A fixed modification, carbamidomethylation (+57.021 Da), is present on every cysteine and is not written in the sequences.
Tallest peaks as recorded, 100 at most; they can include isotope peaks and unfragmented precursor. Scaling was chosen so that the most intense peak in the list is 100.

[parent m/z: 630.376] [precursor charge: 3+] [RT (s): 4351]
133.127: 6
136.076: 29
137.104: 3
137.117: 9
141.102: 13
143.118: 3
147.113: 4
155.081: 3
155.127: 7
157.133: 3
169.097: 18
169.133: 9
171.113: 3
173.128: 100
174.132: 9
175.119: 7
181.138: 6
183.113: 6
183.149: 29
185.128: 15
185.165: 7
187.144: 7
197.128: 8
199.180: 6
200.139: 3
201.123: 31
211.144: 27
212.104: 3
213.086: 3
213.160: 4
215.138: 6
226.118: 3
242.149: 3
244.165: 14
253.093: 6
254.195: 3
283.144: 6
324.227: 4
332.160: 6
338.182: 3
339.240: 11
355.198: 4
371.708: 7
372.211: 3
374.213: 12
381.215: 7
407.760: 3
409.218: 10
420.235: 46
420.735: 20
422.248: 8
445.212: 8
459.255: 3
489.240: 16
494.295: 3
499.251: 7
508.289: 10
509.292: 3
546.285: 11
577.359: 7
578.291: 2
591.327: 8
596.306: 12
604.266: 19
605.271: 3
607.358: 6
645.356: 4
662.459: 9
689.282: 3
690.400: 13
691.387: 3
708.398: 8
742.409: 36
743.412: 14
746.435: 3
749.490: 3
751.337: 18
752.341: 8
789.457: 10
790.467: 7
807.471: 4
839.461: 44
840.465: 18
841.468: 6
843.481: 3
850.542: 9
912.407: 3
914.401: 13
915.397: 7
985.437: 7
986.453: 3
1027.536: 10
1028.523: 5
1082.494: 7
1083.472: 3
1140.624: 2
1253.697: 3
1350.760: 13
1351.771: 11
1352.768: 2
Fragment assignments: 147.113 y1 | 244.165 y2 | 459.255 y4 | 546.285 y5 | 645.356 y6 | 742.409 y7 | 371.708 y7²⁺ | 839.461 y8 | 420.235 y8²⁺ | 1027.536 y10 | 1140.624 y11 | 1253.697 y12 | 1350.760 y13 | 201.123 b2 | 749.490 b7 | 355.198 y3-NH3 | 183.113 b2-H2O | 173.128 a2 | 324.227 internal PLI | 339.240 internal PIK | 381.215 internal PPVS | 499.251 internal PVSSQ | 596.306 internal PPVSSQ | 662.459 internal PIKPLI | 174.132 a2 13C | 372.211 y7²⁺ 13C | 420.735 y8²⁺ 13C | 743.412 y7 13C | 840.465 y8 13C | 841.468 y8 13C2 | 1351.771 y13 13C | 1352.768 y13 13C2
First choice: TVPIKPLISTPPVSSQPK [firm]
Matched intensity: 48%; Backbone bonds with an ion: 12 of 17; Source protein: WW domain-containing adapter protein with coiled-coil (WAC, Q9BTA9); Organism: Homo sapiens; Precursor neutral mass: 1888.106 Da

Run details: Sample origin: Homo sapiens. Conditions of this sample: material: cultured cells; fraction: HILIC fraction 11. The technique used to fragment the peptides was HCD.